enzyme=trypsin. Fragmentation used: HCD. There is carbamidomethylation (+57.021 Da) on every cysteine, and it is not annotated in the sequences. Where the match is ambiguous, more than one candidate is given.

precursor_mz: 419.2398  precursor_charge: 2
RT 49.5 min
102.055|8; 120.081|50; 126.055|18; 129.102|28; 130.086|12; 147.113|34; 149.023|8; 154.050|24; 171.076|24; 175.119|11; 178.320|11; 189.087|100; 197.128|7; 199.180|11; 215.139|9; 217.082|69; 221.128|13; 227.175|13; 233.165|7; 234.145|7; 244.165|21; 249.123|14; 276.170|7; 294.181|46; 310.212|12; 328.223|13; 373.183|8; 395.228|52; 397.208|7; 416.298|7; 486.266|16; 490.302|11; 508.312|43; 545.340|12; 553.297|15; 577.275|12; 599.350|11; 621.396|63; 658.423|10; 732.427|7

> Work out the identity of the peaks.
y1 +K at 147.113; y2 +F at 294.181; y3 +T at 395.228; y4 +L at 508.312; y5 +I at 621.396; b2 +SE at 217.082; y1-H2O at 129.102; y1-NH3 at 130.086; y2-H2O at 276.170; y4-H2O at 490.302; y6-H2O at 732.427; a2 at 189.087; LT-H2O internal at 197.128; IL-CO internal at 199.180; LT internal at 215.139; TF-CO internal at 221.128; IL internal at 227.175; TF internal at 249.123; ILT-H2O internal at 310.212; ILT internal at 328.223; imm E at 102.055; imm F at 120.081

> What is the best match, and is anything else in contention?
SEILTFK (99%)
Likely interfering peptide: RDTLLLELKR (3+, m/z 419.60): y1 at 175.119; b3 at 373.183; y3 at 416.298; b4 at 486.266; y4 at 545.340; b5 at 599.350; y5 at 658.423